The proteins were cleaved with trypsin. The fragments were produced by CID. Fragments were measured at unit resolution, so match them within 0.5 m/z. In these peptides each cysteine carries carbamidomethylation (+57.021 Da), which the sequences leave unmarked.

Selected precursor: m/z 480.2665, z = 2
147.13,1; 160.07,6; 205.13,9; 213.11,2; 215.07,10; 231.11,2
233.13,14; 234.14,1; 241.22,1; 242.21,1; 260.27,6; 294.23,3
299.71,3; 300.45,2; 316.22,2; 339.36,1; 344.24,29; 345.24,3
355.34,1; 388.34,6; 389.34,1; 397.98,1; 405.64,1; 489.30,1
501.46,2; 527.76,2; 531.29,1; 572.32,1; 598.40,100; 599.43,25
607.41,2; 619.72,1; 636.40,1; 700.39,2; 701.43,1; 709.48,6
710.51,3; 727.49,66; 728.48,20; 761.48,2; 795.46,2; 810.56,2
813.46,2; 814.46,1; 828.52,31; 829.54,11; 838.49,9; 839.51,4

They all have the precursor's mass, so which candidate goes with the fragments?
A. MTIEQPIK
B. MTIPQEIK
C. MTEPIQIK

Answer: C, MTEPIQIK. The b and y ion matches total 7 for A, 8 for B and 12 for C.

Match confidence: 99%
Explained peaks:
260.27 → y2
388.34 → y3
501.46 → y4
598.40 → y5
299.71 → y5++
727.49 → y6
828.52 → y7
233.13 → b2
572.32 → b5
700.39 → b6
813.46 → b7
709.48 → y6-H2O
810.56 → y7-H2O
215.07 → b2-H2O
344.24 → b3-H2O
205.13 → a2
389.34 → y3 iso1
599.43 → y5 iso1
728.48 → y6 iso1
814.46 → b7 iso1
829.54 → y7 iso1